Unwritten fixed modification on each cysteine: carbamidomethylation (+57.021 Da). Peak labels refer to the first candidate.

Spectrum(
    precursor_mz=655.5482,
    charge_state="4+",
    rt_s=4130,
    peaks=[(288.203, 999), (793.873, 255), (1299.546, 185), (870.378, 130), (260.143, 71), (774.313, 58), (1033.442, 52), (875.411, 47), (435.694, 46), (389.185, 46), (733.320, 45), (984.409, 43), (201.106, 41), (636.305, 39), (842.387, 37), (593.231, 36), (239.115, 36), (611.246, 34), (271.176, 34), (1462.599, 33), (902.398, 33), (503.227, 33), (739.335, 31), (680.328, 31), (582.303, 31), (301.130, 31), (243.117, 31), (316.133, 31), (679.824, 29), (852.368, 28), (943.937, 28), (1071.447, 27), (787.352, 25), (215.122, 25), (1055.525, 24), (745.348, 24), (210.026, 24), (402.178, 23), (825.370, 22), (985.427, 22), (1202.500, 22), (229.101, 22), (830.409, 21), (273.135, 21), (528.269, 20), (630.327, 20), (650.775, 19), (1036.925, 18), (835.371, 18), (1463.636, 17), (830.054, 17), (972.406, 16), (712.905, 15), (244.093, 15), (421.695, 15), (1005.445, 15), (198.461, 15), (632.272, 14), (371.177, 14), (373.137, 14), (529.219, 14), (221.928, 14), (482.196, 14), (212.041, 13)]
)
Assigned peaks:
| m/z | ion |
|---|---|
| 201.106 | internal PM-CO |
| 229.101 | internal PM |
| 239.115 | internal TH |
| 243.117 | b2-NH3 |
| 244.093 | internal EN |
| 260.143 | b2 |
| 271.176 | y2-NH3 |
| 273.135 | internal HY-CO |
| 288.203 | y2 |
| 301.130 | internal HY |
| 316.133 | internal PMS |
| 371.177 | b3-H2O |
| 373.137 | internal ENE |
| 389.185 | b3 |
| 402.178 | internal THY |
| 435.694 | b7²⁺ |
| 482.196 | internal NETH |
| 503.227 | b4 |
| 529.219 | internal HYPM |
| 632.272 | b5 |
| 636.305 | y10²⁺ |
| 679.824 | y11²⁺ |
| 680.328 | y11²⁺ M+1 |
| 733.320 | b6 |
| 745.348 | y12²⁺ |
| 787.352 | y19³⁺ |
| 793.873 | y13²⁺ |
| 830.054 | y20³⁺ |
| 842.387 | a7 |
| 852.368 | b7-H2O |
| 870.378 | b7 |
| 875.411 | y14²⁺ |
| 943.937 | y15²⁺ |
| 1005.445 | a8 |
| 1033.442 | b8 |
Hits:
1) MKENETHYPMSPHREGEYDLR 0.99
Mods: none
Molecular formula: C111H167N33O37S2
Calculated monoisotopic mass: 2618.1642 Da
Share of listed intensity explained: 73%
Bond coverage: 12 of 20
Source protein: Ribosomal protein L9 domain-containing protein (LtaPh_0802300, A0A640K9C0)
Protein positions: 64-84
Precursor neutral mass: 2618.164 Da

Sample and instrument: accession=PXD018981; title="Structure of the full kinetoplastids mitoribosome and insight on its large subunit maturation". The study covers Leishmania tarentolae and Trypanosoma cruzi cruzi. The peptides result from digestion with trypsin. Spectrometer: Q Exactive.